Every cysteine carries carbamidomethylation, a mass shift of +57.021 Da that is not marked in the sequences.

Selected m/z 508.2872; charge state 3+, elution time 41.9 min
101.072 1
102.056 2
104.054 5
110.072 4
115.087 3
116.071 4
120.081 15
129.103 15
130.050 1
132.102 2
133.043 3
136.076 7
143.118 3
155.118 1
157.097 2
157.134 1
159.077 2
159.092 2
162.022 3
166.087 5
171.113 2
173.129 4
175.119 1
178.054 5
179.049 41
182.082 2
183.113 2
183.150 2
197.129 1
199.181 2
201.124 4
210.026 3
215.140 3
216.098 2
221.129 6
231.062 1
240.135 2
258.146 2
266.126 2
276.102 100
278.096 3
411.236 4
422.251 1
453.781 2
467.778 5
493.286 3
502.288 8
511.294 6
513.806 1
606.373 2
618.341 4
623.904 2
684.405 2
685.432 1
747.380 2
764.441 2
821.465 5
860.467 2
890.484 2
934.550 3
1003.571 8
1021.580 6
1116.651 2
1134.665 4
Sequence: KVGHALSAGLSLIPC
P(correct): 0.99
Formula: C67H115N19O19S | Calculated mass: 1521.8337 Da | Intensity explained: 69% | Bonds covered: 10 of 14 | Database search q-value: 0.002 | Neutral mass: 1521.840 Da | Order not shown by the fragments: K1-H4, S7-A8
Fragment matches: y1 +C 179.049; y2 +P 276.102; b4 422.251; b5 +A 493.286; b6 +L 606.373; b8 +SA 764.441; b9 +G 821.465; b9^2 411.236; b10 +L 934.550; b10^2 467.778; b11 +S 1021.580; b11^2 511.294; b12 +L 1134.665; b11-H2O 1003.571; b12-H2O 1116.651; internal VG-CO 129.103; internal GL-CO 143.118; internal VG 157.097; internal SA 159.077; internal GL 171.113; internal LS-CO 173.129; internal LS-H2O 183.113; internal LS 201.124; internal SAG 216.098; internal GLS-H2O 240.135; internal GLS 258.146; internal GHA 266.126; imm H 110.072; imm C(cam) 133.043

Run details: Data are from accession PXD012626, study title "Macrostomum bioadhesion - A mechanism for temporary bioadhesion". Sample from Macrostomum lignano. Conditions of this sample: strain: DV1; material: tail tissue; extract: deglycosylated. For digestion, Lys-N was used. These are HCD spectra acquired on Q Exactive.